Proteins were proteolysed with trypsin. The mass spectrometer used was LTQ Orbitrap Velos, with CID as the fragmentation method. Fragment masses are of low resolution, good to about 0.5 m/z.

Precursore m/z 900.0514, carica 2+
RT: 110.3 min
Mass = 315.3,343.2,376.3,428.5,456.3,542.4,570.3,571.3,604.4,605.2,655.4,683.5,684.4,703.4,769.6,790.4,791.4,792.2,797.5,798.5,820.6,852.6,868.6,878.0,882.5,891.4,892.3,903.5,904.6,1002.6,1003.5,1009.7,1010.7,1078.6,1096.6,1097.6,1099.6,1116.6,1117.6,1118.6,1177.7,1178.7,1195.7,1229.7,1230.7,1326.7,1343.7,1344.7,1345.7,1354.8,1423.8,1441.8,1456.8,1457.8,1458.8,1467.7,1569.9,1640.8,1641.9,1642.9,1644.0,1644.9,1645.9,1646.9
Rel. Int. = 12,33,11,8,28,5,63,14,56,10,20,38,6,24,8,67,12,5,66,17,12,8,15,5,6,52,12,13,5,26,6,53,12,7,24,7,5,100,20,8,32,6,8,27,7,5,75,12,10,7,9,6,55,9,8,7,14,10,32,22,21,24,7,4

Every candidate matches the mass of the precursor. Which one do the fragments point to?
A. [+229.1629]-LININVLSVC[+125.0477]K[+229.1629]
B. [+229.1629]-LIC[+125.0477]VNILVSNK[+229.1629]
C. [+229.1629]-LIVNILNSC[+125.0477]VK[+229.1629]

A; [+229.1629]-LININVLSVC[+125.0477]K[+229.1629]. The b and y ions that match come to 19 for A, 8 for B and 11 for C.

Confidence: 0.99
Annotated peaks: y1 376.3 | y2 604.4 | y3 703.4 | y4 790.4 | y5 903.5 | y6 1002.6 | y7 1116.6 | y8 1229.7 | y9 1343.7 | y10 1456.8 | b1 343.2 | b2 456.3 | b3 570.3 | b4 683.5 | b5 797.5 | b7 1009.7 | b8 1096.6 | b9 1195.7 | b10 1423.8 | y7-NH3 1099.6 | y9-NH3 1326.7 | b8-H2O 1078.6 | b9-H2O 1177.7 | a1 315.3 | a3 542.4 | a4 655.4 | a5 769.6 | precursor-H2O^2 891.4 | b3+i 571.3 | y2+i 605.2 | b4+i 684.4 | y4+i 791.4 | b5+i 798.5 | y5+i 904.6 | y6+i 1003.5 | b7+i 1010.7 | b8+i 1097.6 | y7+i 1117.6 | y8+i 1230.7 | y9+i 1344.7 | y10+i 1457.8